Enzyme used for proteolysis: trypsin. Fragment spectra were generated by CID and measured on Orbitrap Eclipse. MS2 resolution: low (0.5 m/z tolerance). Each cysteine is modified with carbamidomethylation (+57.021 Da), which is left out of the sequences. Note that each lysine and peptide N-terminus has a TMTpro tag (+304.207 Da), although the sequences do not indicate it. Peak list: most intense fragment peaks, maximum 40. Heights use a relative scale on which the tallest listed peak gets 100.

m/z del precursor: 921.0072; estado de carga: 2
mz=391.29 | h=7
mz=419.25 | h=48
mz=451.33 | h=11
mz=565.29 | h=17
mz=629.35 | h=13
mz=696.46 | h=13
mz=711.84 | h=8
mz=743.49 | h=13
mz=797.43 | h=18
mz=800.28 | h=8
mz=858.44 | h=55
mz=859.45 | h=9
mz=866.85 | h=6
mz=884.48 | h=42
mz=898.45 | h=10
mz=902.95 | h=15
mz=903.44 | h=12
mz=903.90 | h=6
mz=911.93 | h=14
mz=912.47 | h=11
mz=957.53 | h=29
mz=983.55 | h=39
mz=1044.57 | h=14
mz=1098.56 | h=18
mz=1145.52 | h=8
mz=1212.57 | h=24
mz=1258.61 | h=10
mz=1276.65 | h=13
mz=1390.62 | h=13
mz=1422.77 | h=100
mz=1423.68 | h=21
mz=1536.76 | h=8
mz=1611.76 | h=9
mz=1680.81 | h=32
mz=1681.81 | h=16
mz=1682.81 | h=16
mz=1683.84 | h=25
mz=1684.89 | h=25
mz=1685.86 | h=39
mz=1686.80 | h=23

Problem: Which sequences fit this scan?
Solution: NPLNDVSTMNK, very strong, 99%

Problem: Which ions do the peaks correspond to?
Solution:
| m/z | ion |
|---|---|
| 391.29 | a1 |
| 419.25 | b1 |
| 451.33 | y1 |
| 565.29 | y2 |
| 629.35 | b3 |
| 696.46 | y3 |
| 711.84 | y10^2+ |
| 743.49 | b4 |
| 797.43 | y4 |
| 858.44 | b5 |
| 859.45 | b5 isotope |
| 884.48 | y5 |
| 911.93 | parent-H2O^2+ |
| 957.53 | b6 |
| 983.55 | y6 |
| 1044.57 | b7 |
| 1098.56 | y7 |
| 1145.52 | b8 |
| 1212.57 | y8 |
| 1258.61 | b9-H2O |
| 1276.65 | b9 |
| 1390.62 | b10 |
| 1422.77 | y10 |
| 1423.68 | y10 isotope |

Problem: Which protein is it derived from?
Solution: D-inositol 3-phosphate glycosyltransferase (KY5_0165c, A0A291Q0Y9), residues 307 to 317.